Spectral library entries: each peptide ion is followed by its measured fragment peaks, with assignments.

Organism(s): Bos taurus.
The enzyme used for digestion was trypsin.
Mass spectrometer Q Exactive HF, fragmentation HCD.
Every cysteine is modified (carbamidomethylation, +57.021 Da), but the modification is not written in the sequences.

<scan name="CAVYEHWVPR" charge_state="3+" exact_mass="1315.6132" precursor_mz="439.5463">
<mass_to_charge>175.119 291.621 327.613 765.424 651.379 587.340 424.517 424.184 615.848 557.317 110.071 502.286 425.215 228.134 187.144 538.297 347.693 204.080 288.204 159.092 694.379 272.172 136.076 718.425 617.326 120.081 187.108 147.113 269.105 371.240 143.118 417.244 546.288 145.061 823.421 183.113 405.177 558.735 662.378 129.102 558.825 437.767 986.503 187.053 418.515 493.744 133.043 200.139 296.197 661.368 158.093 652.396 428.154 382.192 833.456 375.233 170.060 418.180 262.151 245.129 543.283 476.245 232.077 748.403</mass_to_charge>
<intensity>1.000 0.995 0.958 0.955 0.938 0.905 0.896 0.882 0.782 0.740 0.733 0.719 0.687 0.671 0.658 0.606 0.511 0.474 0.427 0.400 0.378 0.365 0.346 0.344 0.332 0.305 0.286 0.282 0.277 0.272 0.264 0.263 0.255 0.242 0.241 0.236 0.233 0.229 0.229 0.225 0.224 0.217 0.216 0.215 0.202 0.201 0.201 0.199 0.198 0.193 0.191 0.188 0.184 0.181 0.179 0.178 0.177 0.170 0.168 0.164 0.163 0.160 0.159 0.157</intensity>
<ann>"y1" "" "" "" "" "" "" "" "" "y4" "imm H" "" "" "" "" "" "y5²⁺" "a2" "" "imm W" "y5" "y2" "imm Y" "" "" "" "" "" "" "y3" "" "" "" "" "y6" "" "" "" "" "" "" "" "" "" "" "y7²⁺" "a1" "" "" "" "y1-NH3" "" "" "" "" "" "" "" "" "" "y8²⁺" "" "b2" ""</ann>
</scan>
Est. probability: 99%